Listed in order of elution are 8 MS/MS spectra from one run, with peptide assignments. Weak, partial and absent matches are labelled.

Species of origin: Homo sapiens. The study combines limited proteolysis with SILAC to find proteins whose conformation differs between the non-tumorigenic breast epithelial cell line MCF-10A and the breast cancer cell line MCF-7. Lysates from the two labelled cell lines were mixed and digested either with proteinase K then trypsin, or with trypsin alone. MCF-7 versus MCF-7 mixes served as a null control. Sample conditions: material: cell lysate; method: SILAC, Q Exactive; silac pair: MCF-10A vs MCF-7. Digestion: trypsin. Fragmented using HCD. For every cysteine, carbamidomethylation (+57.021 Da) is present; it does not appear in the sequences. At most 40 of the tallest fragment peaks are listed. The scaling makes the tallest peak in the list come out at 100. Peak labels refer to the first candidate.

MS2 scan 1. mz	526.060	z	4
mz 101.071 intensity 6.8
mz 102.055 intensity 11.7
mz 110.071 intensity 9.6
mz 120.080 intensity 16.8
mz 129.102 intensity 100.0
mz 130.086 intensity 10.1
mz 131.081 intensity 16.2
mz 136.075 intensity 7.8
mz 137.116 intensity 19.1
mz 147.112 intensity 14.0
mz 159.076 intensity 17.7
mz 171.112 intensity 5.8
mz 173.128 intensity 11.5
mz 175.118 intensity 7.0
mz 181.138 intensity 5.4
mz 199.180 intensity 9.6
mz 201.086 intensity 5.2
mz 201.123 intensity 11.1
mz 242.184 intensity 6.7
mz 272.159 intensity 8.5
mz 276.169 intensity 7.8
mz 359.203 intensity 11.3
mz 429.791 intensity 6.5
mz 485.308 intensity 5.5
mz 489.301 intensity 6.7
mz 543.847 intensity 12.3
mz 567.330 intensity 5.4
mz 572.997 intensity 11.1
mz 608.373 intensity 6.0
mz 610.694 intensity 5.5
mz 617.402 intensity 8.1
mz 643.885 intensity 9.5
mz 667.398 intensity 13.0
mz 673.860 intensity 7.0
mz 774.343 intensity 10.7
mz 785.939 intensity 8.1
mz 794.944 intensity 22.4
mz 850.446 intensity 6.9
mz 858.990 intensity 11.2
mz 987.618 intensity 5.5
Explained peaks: 147.112 [y1], 489.301 [y5], 617.402 [y6], 429.791 [y8^2+], 987.618 [y9], 543.847 [y10^2+], 608.373 [y11^2+], 643.885 [y12^2+], 794.944 [y16^2+], 858.990 [y17^2+], 572.997 [y17^3+], 610.694 [y18^3+], 667.398 [y20^3+], 159.076 [b2], 272.159 [b3], 129.102 [y1-H2O], 130.086 [y1-NH3], 242.184 [y2-H2O], 485.308 [y9-H2O^2+], 785.939 [y16-H2O^2+], 131.081 [a2], 171.112 [internal-GL], 201.086 [internal-AE], 102.055 [E immonium]
Possible sequences:
#1 TGLIKGSGTAEVELKKGATLK (prob. 99%)
Source protein: Pyruvate kinase PKM (PKM, P14618); Measured neutral mass: 2100.211 Da

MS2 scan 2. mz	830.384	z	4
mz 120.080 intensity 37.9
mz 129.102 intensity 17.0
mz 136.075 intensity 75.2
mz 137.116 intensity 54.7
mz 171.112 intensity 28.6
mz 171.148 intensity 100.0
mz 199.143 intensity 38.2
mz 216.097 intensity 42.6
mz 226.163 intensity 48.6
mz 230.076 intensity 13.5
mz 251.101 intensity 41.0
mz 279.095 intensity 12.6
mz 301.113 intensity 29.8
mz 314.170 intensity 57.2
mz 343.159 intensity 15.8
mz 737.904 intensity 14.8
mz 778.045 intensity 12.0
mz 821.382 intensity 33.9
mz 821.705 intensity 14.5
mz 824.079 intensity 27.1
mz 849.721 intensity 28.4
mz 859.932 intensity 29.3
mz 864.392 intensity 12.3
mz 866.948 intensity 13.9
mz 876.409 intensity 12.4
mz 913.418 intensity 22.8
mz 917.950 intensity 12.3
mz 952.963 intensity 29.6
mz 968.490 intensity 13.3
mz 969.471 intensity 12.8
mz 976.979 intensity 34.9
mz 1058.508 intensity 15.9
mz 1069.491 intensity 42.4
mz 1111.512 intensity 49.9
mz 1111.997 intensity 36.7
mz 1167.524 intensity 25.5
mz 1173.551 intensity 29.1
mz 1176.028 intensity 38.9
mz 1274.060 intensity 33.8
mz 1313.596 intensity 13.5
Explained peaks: 737.904 [y13^2+], 859.932 [y15^2+], 952.963 [y17^2+], 1111.512 [y20^2+], 1176.028 [y21^2+], 1313.596 [y23^2+], 199.143 [b2], 314.170 [b3], 1167.524 [y21-NH3^2+], 821.382 [b7-H2O], 171.148 [a2], 216.097 [internal-SQ], 251.101 [internal-YS], 279.095 [internal-DY], 120.080 [F immonium], 136.075 [Y immonium]
Possible sequences:
#1 VVDYSQFQESDDADEDYGRDSGPPTKKIR isolated at M+1 (prob. 90%)
Source protein: Nuclear ubiquitous casein and cyclin-dependent kinase substrate 1 (NUCKS1, Q9H1E3); Measured neutral mass: 3317.507 Da (M+1 peak)

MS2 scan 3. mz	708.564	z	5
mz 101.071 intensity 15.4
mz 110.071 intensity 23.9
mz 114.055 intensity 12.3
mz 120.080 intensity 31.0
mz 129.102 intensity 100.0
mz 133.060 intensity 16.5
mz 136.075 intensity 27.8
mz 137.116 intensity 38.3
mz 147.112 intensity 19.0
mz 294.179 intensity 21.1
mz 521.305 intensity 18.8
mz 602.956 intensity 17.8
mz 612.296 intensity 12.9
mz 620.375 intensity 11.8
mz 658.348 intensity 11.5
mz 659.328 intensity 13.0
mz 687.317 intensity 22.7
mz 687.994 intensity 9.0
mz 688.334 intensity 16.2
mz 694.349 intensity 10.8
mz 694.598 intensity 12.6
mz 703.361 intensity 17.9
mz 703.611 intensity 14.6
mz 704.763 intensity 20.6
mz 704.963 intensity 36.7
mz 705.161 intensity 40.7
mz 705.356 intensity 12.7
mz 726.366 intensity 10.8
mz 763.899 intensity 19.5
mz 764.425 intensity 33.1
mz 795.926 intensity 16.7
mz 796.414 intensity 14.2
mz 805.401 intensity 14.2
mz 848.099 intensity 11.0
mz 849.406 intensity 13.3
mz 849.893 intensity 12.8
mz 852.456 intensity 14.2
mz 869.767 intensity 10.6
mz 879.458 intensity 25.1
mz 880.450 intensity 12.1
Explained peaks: 147.112 [y1], 294.179 [y2], 521.305 [y4], 620.375 [y5], 764.425 [y7], 879.458 [y8], 849.893 [b15^2+], 688.334 [b18^3+], 129.102 [y1-H2O], 704.763 [prec-H2O^5+], 704.963 [prec-NH3^5+], 101.071 [Q immonium], 110.071 [H immonium], 120.080 [F immonium], 705.161 [prec-NH3^5+ M+1], 705.356 [prec-NH3^5+ M+2]
Possible sequences:
#1 ANEKPTEEVKTENNNHINLKVAGQDGSVVQFK isolated at M+1 (prob. 80%)
Measured neutral mass: 3537.784 Da (M+1 peak)

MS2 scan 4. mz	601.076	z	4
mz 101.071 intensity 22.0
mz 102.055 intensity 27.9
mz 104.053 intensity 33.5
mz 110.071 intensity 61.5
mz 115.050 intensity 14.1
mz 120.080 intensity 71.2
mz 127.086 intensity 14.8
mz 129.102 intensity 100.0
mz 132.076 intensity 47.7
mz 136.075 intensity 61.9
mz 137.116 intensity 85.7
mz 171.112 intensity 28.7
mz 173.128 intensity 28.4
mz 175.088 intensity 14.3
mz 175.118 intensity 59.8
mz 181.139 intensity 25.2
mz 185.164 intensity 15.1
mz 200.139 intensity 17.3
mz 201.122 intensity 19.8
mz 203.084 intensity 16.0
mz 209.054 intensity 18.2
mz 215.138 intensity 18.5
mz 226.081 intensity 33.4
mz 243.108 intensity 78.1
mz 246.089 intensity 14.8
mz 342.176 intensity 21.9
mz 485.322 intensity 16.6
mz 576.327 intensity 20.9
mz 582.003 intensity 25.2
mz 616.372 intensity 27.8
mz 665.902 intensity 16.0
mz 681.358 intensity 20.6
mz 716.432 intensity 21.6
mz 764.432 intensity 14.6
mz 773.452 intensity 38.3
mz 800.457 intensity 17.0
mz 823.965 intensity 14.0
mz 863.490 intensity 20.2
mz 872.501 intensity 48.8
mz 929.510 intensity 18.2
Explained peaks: 175.118 [y1], 485.322 [y8^2+], 616.372 [y10^2+], 665.902 [y11^2+], 716.432 [y12^2+], 773.452 [y13^2+], 823.965 [y14^2+], 872.501 [y15^2+], 582.003 [y15^3+], 929.510 [y16^2+], 243.108 [b2], 342.176 [b3], 863.490 [y15-H2O^2+], 226.081 [b2-NH3], 171.112 [internal-VA], 173.128 [internal-TV-CO], 175.088 [internal-AM-CO], 200.139 [internal-AK], 201.122 [internal-TV], 203.084 [internal-AM], 246.089 [internal-MN], 101.071 [Q immonium], 104.053 [M immonium], 120.080 [F immonium]
Possible sequences:
#1 NQVAMNPTNTVFDAKRLIGRR (prob. 99%)
Source protein: Heat shock cognate 71 kDa protein (HSPA8, P11142); Measured neutral mass: 2400.275 Da

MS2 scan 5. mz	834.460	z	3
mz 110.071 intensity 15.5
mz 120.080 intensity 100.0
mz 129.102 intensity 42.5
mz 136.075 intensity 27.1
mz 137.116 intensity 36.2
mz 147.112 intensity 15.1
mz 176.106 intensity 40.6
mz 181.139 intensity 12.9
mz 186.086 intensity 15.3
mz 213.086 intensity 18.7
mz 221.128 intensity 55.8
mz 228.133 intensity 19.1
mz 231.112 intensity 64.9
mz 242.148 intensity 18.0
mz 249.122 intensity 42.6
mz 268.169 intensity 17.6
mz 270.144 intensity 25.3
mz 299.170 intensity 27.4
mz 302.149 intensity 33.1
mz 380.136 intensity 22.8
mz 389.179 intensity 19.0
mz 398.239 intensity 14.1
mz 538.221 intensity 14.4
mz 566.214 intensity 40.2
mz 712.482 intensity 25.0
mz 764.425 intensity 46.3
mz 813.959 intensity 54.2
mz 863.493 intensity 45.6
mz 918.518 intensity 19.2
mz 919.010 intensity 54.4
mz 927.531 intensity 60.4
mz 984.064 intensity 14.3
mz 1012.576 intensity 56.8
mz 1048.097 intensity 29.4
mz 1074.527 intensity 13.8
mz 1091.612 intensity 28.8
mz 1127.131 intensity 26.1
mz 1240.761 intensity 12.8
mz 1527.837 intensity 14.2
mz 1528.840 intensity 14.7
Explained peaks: 147.112 [y1], 712.482 [y6], 1240.761 [y11], 1527.837 [y14], 764.425 [y14^2+], 813.959 [y15^2+], 863.493 [y16^2+], 927.531 [y17^2+], 984.064 [y18^2+], 1012.576 [y19^2+], 1048.097 [y20^2+], 1091.612 [y21^2+], 1127.131 [y22^2+], 249.122 [b2], 129.102 [y1-H2O], 918.518 [y17-H2O^2+], 919.010 [y17-NH3^2+], 231.112 [b2-H2O], 302.149 [b3-H2O], 389.179 [b4-H2O], 221.128 [a2], 228.133 [internal-QV], 242.148 [internal-IQ], 299.170 [internal-GIQ], 398.239 [internal-GIQV], 120.080 [F immonium], 1528.840 [y14 M+1]
Possible sequences:
#1 FTASAGIQVVGDDLTVTNPKRIAK (prob. 99%)
Source protein: Alpha-enolase (ENO1, P06733); Measured neutral mass: 2500.358 Da

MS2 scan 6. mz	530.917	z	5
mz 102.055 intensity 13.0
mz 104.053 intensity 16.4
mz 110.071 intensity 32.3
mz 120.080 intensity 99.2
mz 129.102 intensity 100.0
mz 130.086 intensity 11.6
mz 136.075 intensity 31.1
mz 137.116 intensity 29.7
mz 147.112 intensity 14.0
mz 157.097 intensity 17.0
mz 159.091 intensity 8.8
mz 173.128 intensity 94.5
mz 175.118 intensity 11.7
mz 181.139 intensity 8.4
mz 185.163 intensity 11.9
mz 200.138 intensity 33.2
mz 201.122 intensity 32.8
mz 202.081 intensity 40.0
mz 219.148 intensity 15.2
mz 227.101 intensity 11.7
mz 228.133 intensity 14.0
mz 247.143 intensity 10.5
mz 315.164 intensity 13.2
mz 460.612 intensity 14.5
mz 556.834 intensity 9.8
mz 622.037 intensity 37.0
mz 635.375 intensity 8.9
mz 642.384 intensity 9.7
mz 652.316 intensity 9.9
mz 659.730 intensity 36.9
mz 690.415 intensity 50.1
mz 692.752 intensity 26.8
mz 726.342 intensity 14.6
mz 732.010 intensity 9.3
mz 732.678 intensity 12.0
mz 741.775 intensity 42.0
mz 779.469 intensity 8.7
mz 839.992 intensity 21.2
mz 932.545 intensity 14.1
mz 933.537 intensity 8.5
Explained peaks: 175.118 [y1], 690.415 [y12^2+], 460.612 [y12^3+], 839.992 [y15^2+], 932.545 [y17^2+], 622.037 [y17^3+], 659.730 [y18^3+], 692.752 [y19^3+], 741.775 [y20^3+], 779.469 [y21^3+], 201.122 [b2], 315.164 [b3], 173.128 [a2], 200.138 [internal-NI-CO], 202.081 [internal-SN], 219.148 [internal-FV-CO], 228.133 [internal-NI], 247.143 [internal-FV], 120.080 [F immonium], 159.091 [W immonium]
Possible sequences:
#1 LSNIFVIGKGNKPWISLPRGKGIR (prob. 90%)
Source protein: Small ribosomal subunit protein eS4, X isoform (RPS4X, P62701); Measured neutral mass: 2649.549 Da

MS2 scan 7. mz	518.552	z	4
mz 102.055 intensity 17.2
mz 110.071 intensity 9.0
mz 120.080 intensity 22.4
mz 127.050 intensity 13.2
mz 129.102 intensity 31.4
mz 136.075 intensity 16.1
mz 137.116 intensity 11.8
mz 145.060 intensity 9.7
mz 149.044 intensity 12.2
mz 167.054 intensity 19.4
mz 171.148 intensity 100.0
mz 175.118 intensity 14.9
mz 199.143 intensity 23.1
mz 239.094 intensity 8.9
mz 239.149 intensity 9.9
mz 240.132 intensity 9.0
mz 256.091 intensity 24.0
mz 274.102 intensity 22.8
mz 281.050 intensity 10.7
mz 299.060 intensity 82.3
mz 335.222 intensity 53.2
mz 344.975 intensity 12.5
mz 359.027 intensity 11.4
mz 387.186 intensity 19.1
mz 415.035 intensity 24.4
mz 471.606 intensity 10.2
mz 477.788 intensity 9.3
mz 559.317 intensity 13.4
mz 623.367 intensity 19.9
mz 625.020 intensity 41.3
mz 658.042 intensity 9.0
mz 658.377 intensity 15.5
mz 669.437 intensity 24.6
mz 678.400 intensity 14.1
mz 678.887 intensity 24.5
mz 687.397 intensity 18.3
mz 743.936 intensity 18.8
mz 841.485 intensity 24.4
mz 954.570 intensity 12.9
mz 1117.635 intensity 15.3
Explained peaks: 175.118 [y1], 669.437 [y6], 335.222 [y6^2+], 841.485 [y8], 623.367 [y11^2+], 687.397 [y12^2+], 743.936 [y13^2+], 625.020 [y17^3+], 658.042 [y18^3+], 199.143 [b2], 477.788 [b9^2+], 559.317 [b10^2+], 678.887 [y12-NH3^2+], 171.148 [a2], 127.050 [internal-GS-H2O], 145.060 [internal-GS], 256.091 [internal-GSE-H2O], 274.102 [internal-GSE], 387.186 [internal-GSEL], 102.055 [E immonium], 136.075 [Y immonium], 658.377 [y18^3+ M+1]
Possible sequences:
#1 VVGSELIQKYLGDGPKLVR (prob. 99%)
Source protein: 26S proteasome regulatory subunit 4 (PSMC1, P62191); Measured neutral mass: 2070.179 Da

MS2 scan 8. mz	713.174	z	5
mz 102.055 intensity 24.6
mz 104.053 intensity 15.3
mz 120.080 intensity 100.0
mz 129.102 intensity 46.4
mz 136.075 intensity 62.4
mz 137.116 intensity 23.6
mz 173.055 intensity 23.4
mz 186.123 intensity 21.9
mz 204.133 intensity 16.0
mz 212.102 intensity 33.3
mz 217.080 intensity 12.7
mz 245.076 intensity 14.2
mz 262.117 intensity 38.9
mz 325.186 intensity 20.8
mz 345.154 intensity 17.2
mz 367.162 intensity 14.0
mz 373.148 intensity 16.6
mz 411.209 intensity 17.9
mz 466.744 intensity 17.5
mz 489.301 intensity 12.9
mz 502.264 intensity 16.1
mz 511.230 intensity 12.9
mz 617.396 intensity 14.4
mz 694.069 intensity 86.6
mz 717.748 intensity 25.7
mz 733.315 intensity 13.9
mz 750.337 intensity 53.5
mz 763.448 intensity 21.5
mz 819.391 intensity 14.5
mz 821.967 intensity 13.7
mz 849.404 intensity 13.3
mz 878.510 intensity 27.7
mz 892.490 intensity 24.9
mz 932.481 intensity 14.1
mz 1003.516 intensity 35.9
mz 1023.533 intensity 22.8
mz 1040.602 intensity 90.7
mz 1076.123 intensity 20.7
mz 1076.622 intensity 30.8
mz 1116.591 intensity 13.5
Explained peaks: 204.133 [y2], 489.301 [y5], 617.396 [y6], 821.967 [y15^2+], 878.510 [y16^2+], 1040.602 [y19^2+], 694.069 [y19^3+], 1076.123 [y20^2+], 717.748 [y20^3+], 750.337 [b7], 849.404 [b8], 511.230 [b10^2+], 129.102 [y1-H2O], 186.123 [y2-H2O], 733.315 [b7-NH3], 367.162 [b7-NH3^2+], 173.055 [internal-GD], 212.102 [internal-PN], 217.080 [internal-DE-CO], 245.076 [internal-DE], 262.117 [internal-GGF], 325.186 [internal-PNI], 102.055 [E immonium], 120.080 [F immonium], 136.075 [Y immonium], 1076.622 [y20^2+ M+1]
Possible sequences:
#1 YGKDATNVGDEGGFAPNILENKEGLELLKTAIGK (prob. 90%)
Source protein: Alpha-enolase (ENO1, P06733); Measured neutral mass: 3560.834 Da